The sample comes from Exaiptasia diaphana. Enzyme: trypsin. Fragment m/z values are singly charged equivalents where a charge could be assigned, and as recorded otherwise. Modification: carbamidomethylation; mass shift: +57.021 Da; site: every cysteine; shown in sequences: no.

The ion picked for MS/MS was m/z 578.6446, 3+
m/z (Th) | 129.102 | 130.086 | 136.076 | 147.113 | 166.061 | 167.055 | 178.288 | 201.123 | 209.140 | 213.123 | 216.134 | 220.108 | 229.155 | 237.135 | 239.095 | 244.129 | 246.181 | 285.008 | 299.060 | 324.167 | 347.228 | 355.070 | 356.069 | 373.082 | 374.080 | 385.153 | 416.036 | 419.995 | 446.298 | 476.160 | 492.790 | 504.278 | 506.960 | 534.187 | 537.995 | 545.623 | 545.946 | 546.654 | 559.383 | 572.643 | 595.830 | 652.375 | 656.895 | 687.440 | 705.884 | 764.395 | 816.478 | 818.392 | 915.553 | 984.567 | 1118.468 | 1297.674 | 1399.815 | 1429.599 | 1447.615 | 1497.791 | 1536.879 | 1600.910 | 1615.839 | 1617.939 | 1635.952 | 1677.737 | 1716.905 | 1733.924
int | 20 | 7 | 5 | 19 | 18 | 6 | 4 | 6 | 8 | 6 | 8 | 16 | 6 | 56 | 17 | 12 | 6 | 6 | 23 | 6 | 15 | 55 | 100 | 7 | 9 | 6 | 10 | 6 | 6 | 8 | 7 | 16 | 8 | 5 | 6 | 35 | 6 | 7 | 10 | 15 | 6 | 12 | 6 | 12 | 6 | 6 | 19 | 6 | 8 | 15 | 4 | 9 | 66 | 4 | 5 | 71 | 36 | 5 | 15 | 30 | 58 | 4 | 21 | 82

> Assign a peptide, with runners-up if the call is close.
VHSLSKS[Phospho]VEQLVTVK
Probability: 0.98

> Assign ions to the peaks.
147.113 → y1 +K
246.181 → y2 +V
347.228 → y3 +T
446.298 → y4 +V
559.383 → y5 +L
687.440 → y6 +Q
816.478 → y7 +E
915.553 → y8 +V
1297.674 → y11 +SKS[Phospho]
705.884 → y12++ +L
1497.791 → y13 +S
545.623 → y14+++ +H
237.135 → b2 +VH
324.167 → b3 +S
652.375 → b6 +LSK
129.102 → y1-H2O
130.086 → y1-NH3
229.155 → y2-NH3
984.567 → y9-H3PO4
492.790 → y9-H3PO4++
656.895 → y12-H3PO4++
1399.815 → y13-H3PO4
1536.879 → y14-H3PO4
595.830 → b11-H3PO4++
209.140 → a2
572.643 → precursor-H2O+++
1733.924 → precursor